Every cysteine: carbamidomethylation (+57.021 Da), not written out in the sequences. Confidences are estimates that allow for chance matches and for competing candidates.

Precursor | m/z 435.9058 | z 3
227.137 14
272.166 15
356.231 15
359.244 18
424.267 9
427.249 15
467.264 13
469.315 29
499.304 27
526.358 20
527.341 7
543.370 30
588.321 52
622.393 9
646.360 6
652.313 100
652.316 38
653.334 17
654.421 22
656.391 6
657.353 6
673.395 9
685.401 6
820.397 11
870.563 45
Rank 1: KNLLGQPGM[Oxidation]GFK
Confidence: 90%
Alternative assignments: nothing close
Chemical formula: C58H96N16O16S; Calculated mass: 1304.6911 Da; Bond coverage: 3 of 11; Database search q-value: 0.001; Protein: Short-chain specific acyl-CoA dehydrogenase, mitochondrial (acads.L, Q7T0Y5); Observed mass: 1304.696 Da; Residues whose order the peaks leave open: K1-L3, G5-Q6, P7-K12
What each peak is: 652.313 [y6], 469.315 [b4], 356.231 [b3]

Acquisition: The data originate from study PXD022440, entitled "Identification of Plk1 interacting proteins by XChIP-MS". Sample organism: Xenopus laevis. The sample: material: chromatin immunoprecipitate from sperm nuclei replicated in egg extract; extract: formaldehyde cross-linked chromatin immunoprecipitation, in-gel tryptic digest. Proteins were proteolysed with trypsin. Analysis was carried out on TripleTOF 4600.